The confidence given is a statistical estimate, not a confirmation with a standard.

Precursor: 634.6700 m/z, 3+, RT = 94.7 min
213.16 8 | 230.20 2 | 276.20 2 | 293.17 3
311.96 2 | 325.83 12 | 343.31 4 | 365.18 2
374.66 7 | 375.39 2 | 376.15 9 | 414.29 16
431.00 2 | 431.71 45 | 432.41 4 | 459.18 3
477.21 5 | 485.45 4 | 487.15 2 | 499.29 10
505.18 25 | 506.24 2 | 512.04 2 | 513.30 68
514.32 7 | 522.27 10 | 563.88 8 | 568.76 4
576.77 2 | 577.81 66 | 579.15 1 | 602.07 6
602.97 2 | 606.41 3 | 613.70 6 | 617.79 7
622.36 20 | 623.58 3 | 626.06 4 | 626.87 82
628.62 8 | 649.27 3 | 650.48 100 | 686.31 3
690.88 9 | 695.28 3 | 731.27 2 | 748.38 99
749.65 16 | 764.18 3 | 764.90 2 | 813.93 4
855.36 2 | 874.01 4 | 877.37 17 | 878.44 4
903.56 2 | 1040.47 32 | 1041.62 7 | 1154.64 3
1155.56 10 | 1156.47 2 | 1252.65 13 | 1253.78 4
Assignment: [TMT6plex]-LAVHPDYEPEFVTR
Conf.: 99%
Mods: a TMT 6/10/11-plex tag on the N-terminus | Monoisotopic mass: 1900.9886 Da | Error: -0.2 ppm | Bonds covered: 10 of 13 | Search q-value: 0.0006 | Source protein: E3 ubiquitin-protein ligase HERC2 (PAPYR_6903, A0ABQ8UH86) | Organism: Paratrimastix pyriformis | Peptide ends: one end was not made by the enzyme
Ions assigned:
  325.83 b4++
  343.31 b1
  414.29 b2
  431.71 b6++
  505.18 y4-NH3
  506.24 y4-NH3 isotope
  513.30 b3 or b7++
  522.27 y4
  568.76 b8-H2O++
  577.81 b8++
  622.36 a4
  626.87 y10++
  650.48 b4
  686.31 y11-H2O++
  690.88 b10++
  695.28 y11++
  748.38 y6
  813.93 b12++
  877.37 y7
  878.44 y7 isotope
  1040.47 y8
  1041.62 y8 isotope
  1154.64 b8
  1155.56 y9
  1156.47 y9 isotope
  1252.65 y10
  1253.78 y10 isotope

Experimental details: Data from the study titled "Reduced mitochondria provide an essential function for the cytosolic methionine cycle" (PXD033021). This one is from Paratrimastix pyriformis. Protease used: trypsin. Spectra were acquired by CID fragmentation; the instrument was Orbitrap Fusion. Expect fragment mass errors of up to 0.5 m/z.